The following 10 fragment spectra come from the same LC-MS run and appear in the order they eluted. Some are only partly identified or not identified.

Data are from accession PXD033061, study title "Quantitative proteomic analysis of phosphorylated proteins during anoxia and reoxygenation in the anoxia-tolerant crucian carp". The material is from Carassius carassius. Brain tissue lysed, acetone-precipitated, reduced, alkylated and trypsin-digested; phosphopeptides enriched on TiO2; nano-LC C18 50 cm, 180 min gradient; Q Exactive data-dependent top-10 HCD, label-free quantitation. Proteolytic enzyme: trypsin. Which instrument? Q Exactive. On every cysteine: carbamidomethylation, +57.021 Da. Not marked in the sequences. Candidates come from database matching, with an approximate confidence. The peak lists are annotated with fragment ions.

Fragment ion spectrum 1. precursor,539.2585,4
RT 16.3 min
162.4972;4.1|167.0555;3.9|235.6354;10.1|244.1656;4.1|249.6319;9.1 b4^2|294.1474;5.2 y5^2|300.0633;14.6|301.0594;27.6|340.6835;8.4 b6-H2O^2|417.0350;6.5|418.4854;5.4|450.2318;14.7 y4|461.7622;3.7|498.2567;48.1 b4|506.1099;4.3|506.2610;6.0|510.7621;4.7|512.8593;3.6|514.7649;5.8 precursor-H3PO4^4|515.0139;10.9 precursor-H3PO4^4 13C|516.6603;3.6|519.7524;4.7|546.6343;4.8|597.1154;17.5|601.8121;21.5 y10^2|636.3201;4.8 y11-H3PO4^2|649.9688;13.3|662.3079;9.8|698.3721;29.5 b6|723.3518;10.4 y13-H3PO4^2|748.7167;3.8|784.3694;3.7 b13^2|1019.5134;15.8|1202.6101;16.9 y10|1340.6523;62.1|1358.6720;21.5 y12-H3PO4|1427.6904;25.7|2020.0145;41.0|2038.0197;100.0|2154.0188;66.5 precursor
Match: FRGHLSSS(+79.97)PQRPHHSSTR [90%]

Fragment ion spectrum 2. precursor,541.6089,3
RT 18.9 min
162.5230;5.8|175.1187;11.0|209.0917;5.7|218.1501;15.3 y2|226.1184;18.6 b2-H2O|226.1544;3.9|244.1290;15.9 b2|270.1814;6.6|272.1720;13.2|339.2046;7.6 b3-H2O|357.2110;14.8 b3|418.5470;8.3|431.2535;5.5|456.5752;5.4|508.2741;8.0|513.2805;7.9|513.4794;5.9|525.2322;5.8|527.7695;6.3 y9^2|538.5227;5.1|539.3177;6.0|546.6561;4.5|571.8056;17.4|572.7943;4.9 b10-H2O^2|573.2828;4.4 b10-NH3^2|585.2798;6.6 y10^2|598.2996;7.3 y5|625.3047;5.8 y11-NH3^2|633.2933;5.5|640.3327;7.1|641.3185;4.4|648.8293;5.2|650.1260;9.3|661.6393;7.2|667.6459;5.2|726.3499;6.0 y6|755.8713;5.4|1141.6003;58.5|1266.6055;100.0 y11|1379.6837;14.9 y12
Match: DKLPN(+0.98)SQLQHQDAK [98%]

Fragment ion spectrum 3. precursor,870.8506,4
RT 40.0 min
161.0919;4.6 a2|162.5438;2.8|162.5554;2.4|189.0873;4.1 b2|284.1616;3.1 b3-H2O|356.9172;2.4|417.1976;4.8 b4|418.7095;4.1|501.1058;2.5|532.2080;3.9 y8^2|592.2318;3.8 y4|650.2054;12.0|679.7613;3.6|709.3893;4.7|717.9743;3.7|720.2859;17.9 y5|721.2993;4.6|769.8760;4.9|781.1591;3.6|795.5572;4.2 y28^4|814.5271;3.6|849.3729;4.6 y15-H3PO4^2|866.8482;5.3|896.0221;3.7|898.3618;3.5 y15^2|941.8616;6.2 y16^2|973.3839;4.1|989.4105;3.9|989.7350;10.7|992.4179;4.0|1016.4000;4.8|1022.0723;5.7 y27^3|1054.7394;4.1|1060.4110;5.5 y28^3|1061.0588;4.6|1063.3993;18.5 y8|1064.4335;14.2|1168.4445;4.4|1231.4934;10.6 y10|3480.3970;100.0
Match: TSIDFSENHN(+0.98)GNSGHSGPS(+79.97)RSPAPMDQPCCR [40%] / TSIDFSENHNGN(+0.98)SGHSGPS(+79.97)RSPAPMDQPCCR [35%] / TSIDFSEN(+0.98)HNGNSGHSGPS(+79.97)RSPAPMDQPCCR [10%] / TSIDFSENHNGNSGHSGPSRS(+79.97)PAPMDQPCCR selected as M+1 [5%]

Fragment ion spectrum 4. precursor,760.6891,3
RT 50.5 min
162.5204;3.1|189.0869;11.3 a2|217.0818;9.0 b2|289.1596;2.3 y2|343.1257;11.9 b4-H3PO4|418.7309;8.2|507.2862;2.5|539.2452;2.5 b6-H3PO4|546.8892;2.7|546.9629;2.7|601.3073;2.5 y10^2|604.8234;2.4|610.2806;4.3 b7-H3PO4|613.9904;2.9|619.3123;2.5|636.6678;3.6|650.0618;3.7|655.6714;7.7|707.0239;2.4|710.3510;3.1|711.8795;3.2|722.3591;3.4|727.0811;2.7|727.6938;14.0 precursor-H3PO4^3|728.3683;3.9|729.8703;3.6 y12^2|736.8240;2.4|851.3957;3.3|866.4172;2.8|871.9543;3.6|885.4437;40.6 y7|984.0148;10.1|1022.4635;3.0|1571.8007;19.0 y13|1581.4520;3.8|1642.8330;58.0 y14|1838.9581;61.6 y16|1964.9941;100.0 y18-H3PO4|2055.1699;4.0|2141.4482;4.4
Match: SEGS(+79.97)PVAIQETSKPIQEENR selected as M+1 [90%]

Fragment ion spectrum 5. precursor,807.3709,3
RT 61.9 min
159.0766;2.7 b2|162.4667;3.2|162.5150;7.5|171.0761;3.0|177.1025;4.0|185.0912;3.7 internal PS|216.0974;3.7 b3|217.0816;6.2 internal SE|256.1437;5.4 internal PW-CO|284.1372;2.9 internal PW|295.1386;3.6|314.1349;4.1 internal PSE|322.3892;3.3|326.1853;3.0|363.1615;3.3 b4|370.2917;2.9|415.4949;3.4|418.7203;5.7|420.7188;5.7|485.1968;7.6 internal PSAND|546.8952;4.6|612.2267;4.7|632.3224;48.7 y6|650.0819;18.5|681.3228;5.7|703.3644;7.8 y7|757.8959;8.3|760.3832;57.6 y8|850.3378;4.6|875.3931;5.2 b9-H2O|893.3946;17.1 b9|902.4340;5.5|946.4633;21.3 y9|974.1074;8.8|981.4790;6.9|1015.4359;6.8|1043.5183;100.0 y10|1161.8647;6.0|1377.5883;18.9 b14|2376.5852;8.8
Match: SAGFSEDKAPSANDPWGAPSETAK [90%]

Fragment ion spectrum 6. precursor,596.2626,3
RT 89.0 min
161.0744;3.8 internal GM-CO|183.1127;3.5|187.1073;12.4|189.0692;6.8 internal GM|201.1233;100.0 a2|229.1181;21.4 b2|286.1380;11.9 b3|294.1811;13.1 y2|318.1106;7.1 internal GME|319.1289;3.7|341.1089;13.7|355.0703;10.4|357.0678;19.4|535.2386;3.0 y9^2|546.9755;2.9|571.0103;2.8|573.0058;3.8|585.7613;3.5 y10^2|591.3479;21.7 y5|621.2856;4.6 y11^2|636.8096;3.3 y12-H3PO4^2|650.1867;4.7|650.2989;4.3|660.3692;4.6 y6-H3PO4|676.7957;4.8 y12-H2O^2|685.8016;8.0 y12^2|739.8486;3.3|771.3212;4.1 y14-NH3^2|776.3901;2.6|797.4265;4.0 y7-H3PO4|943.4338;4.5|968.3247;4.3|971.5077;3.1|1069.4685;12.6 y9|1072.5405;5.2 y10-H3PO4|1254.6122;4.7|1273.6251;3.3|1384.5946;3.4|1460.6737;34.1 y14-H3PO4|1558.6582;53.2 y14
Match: DLGMEATSSHS(+79.97)PSLFK [90%]

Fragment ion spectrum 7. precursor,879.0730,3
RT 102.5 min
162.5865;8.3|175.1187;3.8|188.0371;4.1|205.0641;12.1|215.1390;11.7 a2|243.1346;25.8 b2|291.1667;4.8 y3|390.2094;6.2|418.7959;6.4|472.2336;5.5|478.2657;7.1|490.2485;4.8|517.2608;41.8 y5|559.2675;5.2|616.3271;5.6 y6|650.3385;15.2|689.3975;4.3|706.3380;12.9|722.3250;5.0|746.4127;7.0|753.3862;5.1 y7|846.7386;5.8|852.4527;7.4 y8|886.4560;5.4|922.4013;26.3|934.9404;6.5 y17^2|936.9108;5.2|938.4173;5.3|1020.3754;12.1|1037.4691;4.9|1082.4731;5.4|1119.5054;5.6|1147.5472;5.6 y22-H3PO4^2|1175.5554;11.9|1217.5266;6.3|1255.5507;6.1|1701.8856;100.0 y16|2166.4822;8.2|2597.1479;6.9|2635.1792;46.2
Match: LEASYSDS(+79.97)PPGEENLLVHVPEGSK selected as M+1 [80%] / LEAS(+79.97)YSDSPPGEENLLVHVPEGSK selected as M+1 [5%] / anything else [15%]
The site of the modification is ambiguous.

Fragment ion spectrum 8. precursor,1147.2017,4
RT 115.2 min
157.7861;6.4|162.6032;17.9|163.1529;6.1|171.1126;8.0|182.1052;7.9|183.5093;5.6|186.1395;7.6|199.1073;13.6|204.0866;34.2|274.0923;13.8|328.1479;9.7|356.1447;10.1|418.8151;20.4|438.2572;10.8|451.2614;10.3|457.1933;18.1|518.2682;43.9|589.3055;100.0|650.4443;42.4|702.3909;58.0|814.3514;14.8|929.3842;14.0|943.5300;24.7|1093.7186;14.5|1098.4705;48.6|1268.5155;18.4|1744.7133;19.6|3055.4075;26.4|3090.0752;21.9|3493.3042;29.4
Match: none found

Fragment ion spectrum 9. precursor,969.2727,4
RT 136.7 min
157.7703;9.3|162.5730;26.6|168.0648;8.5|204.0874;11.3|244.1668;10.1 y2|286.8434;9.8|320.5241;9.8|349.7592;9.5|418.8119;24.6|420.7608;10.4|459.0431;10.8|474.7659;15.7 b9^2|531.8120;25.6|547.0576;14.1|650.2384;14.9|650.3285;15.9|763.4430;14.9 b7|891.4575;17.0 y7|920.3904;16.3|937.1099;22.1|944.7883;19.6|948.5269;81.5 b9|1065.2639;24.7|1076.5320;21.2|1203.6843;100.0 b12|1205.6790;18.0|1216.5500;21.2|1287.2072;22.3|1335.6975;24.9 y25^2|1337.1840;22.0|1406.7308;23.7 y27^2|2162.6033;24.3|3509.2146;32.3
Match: IRPLPADANIAAPSVDELKASIGNIALSPSPLRNS(+79.97)PK selected as M+1 [40%] / IRPLPADANIAAPSVDELKASIGNIALSPS(+79.97)PLRNSPK selected as M+1 [10%] / IRPLPADANIAAPSVDELKASIGNIALS(+79.97)PSPLRNSPK selected as M+1 [5%] / anything else [45%]
The site of the modification is ambiguous.

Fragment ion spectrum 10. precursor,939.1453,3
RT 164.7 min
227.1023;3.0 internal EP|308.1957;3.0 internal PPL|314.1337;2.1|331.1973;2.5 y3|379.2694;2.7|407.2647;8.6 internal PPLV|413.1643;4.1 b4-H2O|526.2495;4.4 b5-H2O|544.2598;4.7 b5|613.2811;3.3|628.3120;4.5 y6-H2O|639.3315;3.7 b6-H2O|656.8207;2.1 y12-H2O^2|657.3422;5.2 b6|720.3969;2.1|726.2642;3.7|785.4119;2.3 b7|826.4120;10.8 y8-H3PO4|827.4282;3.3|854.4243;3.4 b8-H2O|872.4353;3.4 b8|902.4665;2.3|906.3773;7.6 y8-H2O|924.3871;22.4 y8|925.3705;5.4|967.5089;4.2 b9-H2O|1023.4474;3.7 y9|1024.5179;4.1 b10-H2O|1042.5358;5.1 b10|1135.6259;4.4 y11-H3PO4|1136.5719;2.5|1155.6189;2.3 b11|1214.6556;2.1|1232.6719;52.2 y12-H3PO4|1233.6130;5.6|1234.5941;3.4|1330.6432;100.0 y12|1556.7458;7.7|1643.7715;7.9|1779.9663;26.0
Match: ETEALLQSIGISP(+15.99)EPPLVPT(+79.97)PMSPSK selected as M+1 [90%]